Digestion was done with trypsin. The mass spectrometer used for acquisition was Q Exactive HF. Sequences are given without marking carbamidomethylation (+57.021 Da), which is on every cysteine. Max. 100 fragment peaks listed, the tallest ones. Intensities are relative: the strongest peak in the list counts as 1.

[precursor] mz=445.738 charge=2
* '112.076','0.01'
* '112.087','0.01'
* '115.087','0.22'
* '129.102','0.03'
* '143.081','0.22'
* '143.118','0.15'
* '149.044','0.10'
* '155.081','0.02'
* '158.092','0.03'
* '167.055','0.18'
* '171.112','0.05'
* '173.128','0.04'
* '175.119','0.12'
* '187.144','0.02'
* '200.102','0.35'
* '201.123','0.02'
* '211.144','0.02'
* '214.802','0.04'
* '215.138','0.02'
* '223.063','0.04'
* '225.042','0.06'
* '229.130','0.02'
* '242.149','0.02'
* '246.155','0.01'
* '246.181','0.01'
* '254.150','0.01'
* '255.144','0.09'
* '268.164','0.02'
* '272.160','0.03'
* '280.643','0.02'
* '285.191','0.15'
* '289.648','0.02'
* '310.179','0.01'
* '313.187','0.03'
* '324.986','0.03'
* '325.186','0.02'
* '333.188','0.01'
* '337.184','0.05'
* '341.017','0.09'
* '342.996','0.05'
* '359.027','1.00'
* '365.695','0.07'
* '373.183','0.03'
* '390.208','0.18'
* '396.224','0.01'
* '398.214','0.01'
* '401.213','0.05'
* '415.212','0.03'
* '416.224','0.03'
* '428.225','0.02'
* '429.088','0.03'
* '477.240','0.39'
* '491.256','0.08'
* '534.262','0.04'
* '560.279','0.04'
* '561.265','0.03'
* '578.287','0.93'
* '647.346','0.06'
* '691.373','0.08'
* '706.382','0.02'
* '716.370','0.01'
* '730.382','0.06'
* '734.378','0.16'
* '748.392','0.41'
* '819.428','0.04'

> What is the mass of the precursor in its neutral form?
The m/z less the proton mass (1.00728), all multiplied by 2, is 889.461 Da.

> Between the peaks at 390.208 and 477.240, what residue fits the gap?
The distance between the peaks is 87.032, which fits the residue mass of serine (S), 87.032.

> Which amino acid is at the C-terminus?
Arginine (R)

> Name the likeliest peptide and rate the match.
AAGLTSGSAR, probable, 90%

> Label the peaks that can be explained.
578.287 is y6; 748.392 is y8; 477.240 is y5; 200.102 is b3; 115.087 is a2; 143.081 is b2; 390.208 is y4; 143.118 is GL-28 internal; 285.191 is a4; 175.119 is y1; 691.373 is y7; 365.695 is y8-18^2+; 730.382 is y8-18; 401.213 is y9-18^2+; 171.112 is GL internal; 337.184 is y7-18^2+; 819.428 is y9; 560.279 is y6-18; 158.092 is y1-17; 272.160 is GLT internal; 313.187 is b4; 561.265 is y6-17; 373.183 is y4-17; 242.149 is AGL internal; 280.643 is y6-18^2+; 187.144 is LT-28 internal; 289.648 is y6^2+; 215.138 is LT internal; 229.130 is y2-17; 333.188 is y3; 112.087 is imm. R-17; 254.150 is GLT-18 internal; 396.224 is b5-18; 246.155 is y2

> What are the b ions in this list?
b2, b3 and b4.

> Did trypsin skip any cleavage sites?
Zero missed sites.